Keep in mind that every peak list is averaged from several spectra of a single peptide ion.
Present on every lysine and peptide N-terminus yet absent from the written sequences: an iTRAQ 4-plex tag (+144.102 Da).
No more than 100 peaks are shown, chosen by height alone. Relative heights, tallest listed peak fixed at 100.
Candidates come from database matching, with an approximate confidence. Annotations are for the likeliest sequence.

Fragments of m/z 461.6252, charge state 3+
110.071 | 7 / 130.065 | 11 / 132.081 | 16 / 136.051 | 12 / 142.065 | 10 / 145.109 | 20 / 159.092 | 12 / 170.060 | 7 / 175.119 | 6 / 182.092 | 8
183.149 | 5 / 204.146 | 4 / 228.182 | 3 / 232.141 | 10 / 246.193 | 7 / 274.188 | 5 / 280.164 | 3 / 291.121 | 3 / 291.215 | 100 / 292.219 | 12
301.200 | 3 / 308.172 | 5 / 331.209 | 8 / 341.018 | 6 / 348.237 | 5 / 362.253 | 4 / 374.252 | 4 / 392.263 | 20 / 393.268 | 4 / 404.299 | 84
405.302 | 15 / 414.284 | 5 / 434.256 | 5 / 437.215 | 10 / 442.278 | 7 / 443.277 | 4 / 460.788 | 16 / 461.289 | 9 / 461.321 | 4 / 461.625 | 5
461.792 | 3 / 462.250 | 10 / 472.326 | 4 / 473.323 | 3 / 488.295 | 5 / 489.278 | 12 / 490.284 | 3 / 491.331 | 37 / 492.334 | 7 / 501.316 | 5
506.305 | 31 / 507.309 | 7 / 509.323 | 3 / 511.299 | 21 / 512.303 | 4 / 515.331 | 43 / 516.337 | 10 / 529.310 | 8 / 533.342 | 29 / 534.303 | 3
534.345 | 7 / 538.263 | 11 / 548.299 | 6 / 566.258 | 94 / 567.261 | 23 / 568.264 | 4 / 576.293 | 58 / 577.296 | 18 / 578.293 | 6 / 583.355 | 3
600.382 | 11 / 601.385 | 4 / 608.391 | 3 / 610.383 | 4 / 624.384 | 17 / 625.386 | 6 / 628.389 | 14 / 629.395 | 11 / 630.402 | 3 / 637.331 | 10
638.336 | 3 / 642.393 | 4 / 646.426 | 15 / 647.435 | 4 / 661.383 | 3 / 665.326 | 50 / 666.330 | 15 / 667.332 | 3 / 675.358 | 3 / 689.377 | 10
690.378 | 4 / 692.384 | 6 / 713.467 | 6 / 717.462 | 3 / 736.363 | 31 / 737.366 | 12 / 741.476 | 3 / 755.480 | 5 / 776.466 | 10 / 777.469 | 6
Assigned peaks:
- y1, 291.215
- y2, 404.299
- y3, 491.331
- y4, 628.389
- y5, 741.476
- b1, 232.141
- b3, 442.278
- b4, 529.310
- b5, 642.393
- b6, 755.480
- y1-17, 274.188
- y3-18, 473.323
- y4-18, 610.383
- b4-18, 511.299
- b5-18, 624.384
- a1, 204.146
- a2, 301.200
- a3, 414.284
- a4, 501.316
- precursor^3, 461.625
- Imm-H, 110.071
- intact tag, 145.109
- y1 isotope, 292.219
- y2 isotope, 405.302
- b3 isotope, 443.277
- y3 isotope, 492.334
- b4-18 isotope, 512.303
- b5-18 isotope, 625.386
- y4 isotope, 629.395
- y4 2nd isotope, 630.402
Putative IDs: {"SPISILHSIK": "99%"}
Formula: C58[13C]6H111N15[15N]2O16 | Calculated mass: 1381.8537 Da | Share of listed intensity explained: 35% | Order taken from the database: P2-I3

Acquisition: Organism(s): Plasmodium falciparum. The technique used to fragment the peptides was HCD.